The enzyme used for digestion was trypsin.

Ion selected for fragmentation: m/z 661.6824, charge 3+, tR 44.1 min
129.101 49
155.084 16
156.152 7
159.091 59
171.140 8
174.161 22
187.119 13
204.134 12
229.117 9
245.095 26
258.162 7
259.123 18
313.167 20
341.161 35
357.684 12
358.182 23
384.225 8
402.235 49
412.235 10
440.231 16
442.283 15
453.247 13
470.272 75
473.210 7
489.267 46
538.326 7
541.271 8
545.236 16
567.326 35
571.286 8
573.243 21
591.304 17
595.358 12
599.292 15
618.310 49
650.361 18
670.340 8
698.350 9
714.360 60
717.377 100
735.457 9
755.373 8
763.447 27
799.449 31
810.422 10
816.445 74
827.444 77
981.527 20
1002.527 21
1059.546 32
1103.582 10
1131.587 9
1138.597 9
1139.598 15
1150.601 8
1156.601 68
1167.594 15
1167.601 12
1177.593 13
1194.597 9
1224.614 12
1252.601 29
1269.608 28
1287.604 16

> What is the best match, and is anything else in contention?
- KGGNIPM[Oxidation]IPGWVVESPTGK 0.99

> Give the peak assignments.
{"204.13": "y2 +GK", "402.24": "y4 +PT", "489.27": "y5 +S", "618.31": "y6 +E", "717.38": "y7 +V", "816.45": "y8 +V", "1002.53": "y9 +W", "1059.55": "y10 +G", "1156.60": "y11 +P", "470.27": "b5", "567.33": "b6 +P", "714.36": "b7 +M[Oxidation]", "357.68": "b7^2", "827.44": "b8 +I", "981.53": "b10 +PG", "1167.60": "b11 +W", "129.10": "y1-H2O", "384.23": "y4-H2O", "1138.60": "y11-H2O", "453.25": "b5-NH3", "650.36": "b7-CH4SO", "763.45": "b8-CH4SO", "810.42": "b8-NH3", "799.45": "a8", "1139.60": "a11", "229.12": "internal VE", "245.10": "internal PM[Oxidation]", "341.16": "internal PGW", "358.18": "internal IPM[Oxidation]", "440.23": "internal PGWV", "159.09": "imm. W"}